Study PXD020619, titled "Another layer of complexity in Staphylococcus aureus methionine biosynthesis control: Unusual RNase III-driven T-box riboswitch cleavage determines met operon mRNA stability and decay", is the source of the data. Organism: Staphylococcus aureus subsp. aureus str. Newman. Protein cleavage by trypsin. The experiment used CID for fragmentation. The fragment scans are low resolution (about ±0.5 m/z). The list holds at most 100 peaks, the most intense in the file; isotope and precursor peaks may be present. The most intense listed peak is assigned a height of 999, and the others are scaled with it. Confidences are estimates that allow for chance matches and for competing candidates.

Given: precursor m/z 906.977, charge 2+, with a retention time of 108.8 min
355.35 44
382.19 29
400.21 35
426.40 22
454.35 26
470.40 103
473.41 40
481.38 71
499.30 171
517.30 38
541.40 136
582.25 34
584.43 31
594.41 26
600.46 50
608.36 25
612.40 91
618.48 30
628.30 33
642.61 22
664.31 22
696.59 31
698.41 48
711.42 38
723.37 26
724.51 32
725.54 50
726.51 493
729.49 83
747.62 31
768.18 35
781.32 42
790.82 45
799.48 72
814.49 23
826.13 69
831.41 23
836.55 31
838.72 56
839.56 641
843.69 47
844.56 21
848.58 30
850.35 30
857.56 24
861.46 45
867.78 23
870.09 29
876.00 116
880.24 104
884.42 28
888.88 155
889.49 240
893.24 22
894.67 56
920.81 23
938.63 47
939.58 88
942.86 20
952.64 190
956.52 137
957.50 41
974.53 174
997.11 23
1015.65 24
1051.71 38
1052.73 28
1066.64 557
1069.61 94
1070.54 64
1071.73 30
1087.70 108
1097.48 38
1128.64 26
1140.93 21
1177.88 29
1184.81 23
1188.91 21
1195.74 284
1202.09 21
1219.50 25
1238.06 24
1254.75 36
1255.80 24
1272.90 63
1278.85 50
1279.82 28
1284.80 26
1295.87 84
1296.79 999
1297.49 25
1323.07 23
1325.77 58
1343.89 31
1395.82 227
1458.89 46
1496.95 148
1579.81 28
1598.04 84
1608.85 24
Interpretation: SQTTVTENIINAADSLK(+8)
Match confidence: very strong, 99%
Mods: a heavy SILAC label on K17
Elemental formula: C69[13C]6H129N19[15N]2O30
Theoretical neutral mass: 1811.9356 Da
Matched intensity: 65%
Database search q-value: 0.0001
Protein's organism: Staphylococcus aureus
Observed mass: 1811.939 Da
Residues the ladder does not order: S1-Q2, S15-K17
Annotation: y12 1296.79 | y8 839.56 | y10 1066.64 | y7 726.51 | y11 1195.74 | y13 1395.82 | y9 952.64 | b9 974.53 | b5-H2O 499.30 | y14 1496.95 | b9-H2O 956.52 | y5 541.40 | b10 1087.70 | y4 470.40 | b10-H2O 1069.61 | y6 612.40 | y15 1598.04 | b7-H2O 729.49 | y15²⁺ 799.48 | b13-H2O 1325.77 | b6-H2O 600.46 | y12-H2O 1278.85 | b14 1458.89 | b8 861.46 | y3 355.35 | b5 517.30 | b12-H2O 1254.75 | b4-H2O 400.21 | b13 1343.89 | b6 618.48 | y6-H2O 594.41